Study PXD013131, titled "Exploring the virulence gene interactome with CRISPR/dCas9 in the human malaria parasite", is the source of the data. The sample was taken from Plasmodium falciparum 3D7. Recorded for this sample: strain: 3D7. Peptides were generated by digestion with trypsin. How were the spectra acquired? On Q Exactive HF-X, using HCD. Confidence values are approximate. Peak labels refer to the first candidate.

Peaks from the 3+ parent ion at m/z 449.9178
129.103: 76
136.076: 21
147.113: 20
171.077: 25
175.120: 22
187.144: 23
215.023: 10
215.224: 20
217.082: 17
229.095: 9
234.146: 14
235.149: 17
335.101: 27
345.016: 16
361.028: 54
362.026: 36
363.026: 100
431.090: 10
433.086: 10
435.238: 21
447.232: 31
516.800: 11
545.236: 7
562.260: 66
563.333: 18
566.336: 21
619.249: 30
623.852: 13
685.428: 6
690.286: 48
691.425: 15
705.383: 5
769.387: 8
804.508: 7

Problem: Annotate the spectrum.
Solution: y1 at 175.12, y3 at 435.24, y4 at 563.33, y5 at 691.43, y6 at 804.51, y8++ at 516.80, y9++ at 566.34, y10++ at 623.85, b2 at 217.08, imm(Y) at 136.08

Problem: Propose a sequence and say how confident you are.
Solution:
  TDVNNLKKPYR, 0.99